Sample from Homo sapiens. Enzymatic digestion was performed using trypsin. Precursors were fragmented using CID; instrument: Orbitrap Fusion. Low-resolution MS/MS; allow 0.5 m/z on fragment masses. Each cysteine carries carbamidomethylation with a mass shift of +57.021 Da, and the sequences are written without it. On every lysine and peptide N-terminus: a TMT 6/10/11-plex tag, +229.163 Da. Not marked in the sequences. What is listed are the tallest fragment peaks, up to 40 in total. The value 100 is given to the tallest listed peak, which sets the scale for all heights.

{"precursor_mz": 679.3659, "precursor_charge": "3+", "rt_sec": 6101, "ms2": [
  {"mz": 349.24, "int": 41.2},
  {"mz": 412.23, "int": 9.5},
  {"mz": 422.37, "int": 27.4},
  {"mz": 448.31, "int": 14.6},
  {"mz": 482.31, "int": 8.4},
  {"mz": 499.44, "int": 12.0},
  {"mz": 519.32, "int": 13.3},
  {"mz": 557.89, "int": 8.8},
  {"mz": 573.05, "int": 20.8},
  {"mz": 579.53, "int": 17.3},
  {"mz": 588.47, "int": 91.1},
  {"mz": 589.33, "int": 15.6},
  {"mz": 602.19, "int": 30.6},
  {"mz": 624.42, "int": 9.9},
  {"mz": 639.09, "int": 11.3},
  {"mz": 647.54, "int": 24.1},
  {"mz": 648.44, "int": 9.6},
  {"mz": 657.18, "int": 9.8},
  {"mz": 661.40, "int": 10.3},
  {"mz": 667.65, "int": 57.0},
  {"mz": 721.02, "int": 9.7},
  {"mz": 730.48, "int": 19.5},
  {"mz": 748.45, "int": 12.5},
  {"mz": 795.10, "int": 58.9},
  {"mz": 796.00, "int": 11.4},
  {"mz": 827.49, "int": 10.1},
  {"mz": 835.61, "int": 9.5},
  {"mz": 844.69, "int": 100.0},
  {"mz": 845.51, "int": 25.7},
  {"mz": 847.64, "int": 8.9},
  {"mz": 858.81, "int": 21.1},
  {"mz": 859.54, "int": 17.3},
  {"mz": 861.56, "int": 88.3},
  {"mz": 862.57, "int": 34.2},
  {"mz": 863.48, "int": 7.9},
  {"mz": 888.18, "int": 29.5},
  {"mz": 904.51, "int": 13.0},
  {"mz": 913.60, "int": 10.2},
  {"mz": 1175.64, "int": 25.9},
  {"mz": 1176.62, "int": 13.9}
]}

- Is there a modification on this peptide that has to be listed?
  No modification to report.

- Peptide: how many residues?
  It contains 19 residues.

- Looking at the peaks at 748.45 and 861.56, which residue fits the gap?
  Measured gap 113.11 versus residue mass 113.08: a match to leucine or isoleucine (L/I).

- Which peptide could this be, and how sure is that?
  #1 SSISGSLPSSGSLQAVSSR | 99%

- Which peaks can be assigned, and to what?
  [(844.69, "b16²⁺"), (588.47, "y12²⁺"), (861.56, "b7"), (795.10, "b15²⁺"), (349.24, "y3"), (862.57, "b7 13C"), (888.18, "b17²⁺"), (1175.64, "y12"), (730.48, "b6-H2O"), (579.53, "y12-H2O²⁺"), (448.31, "y4"), (1176.62, "y12 13C"), (519.32, "y5"), (904.51, "y9"), (748.45, "b6"), (499.44, "b3-H2O"), (639.09, "b12²⁺"), (661.40, "b5"), (835.61, "b16-H2O²⁺"), (847.64, "y8"), (557.89, "b10-H2O²⁺")]

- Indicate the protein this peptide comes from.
  Rab11 family-interacting protein 5 (RAB11FIP5, Q9BXF6), residues 356 to 374.

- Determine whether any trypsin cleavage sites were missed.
  Count: 0.

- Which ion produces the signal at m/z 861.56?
  The peak at m/z 861.56 is assigned to b7, which represents the first 7 residues (SSISGSL), charge 1+.